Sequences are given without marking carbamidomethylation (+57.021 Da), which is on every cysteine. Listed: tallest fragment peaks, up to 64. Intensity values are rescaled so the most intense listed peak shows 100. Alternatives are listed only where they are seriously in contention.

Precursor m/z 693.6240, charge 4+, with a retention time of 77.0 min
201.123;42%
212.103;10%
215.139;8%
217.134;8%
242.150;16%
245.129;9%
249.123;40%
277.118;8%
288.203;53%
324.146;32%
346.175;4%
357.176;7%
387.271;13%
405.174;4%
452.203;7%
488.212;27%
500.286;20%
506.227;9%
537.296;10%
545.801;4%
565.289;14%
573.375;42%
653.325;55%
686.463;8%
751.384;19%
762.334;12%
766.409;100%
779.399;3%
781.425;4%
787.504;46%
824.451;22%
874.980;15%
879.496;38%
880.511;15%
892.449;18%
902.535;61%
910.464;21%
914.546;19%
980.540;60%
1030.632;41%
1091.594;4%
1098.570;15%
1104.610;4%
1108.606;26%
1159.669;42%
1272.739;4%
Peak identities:
288.203 y(2)
387.271 y(3)
573.375 y(5)
686.463 y(6)
787.504 y(7)
902.535 y(8)
1030.632 y(9)
1159.669 y(10)
1272.739 y(11)
824.451 y(15) 2+
874.980 y(16) 2+
242.150 b(2)
565.289 b(4)
910.464 b(7)
892.449 b(7)-H2O
537.296 a(4)
201.123 internal-LS
215.139 internal-TI
217.134 internal-PF-CO
245.129 internal-PF
249.123 internal-FT
324.146 internal-WH
346.175 internal-PFT
357.176 internal-NLE
452.203 internal-QWH
Match: IQWHPFTITSSSNLEKDTLSVVIR
How sure: 75%
Could also be: LQWHPFTITSSSNLEKDTLSVVIR - 25%
Measured neutral mass: 2770.467 Da

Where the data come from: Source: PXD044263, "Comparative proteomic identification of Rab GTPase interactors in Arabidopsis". Sampled organism(s): Arabidopsis thaliana. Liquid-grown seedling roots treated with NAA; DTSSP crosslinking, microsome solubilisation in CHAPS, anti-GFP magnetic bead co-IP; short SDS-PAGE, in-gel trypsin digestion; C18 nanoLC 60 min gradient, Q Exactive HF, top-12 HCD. Recorded for this sample: strain: Col-0; material: roots; treatment: naphthyl acetic acid; dose: 5 µM; time: 3 days after treatment (17 days growth); medium: 0.3x Murashige and Skoog, 1% sucrose, liquid; extract: anti-GFP co-immunoprecipitation of crosslinked microsomes. Enzyme: trypsin.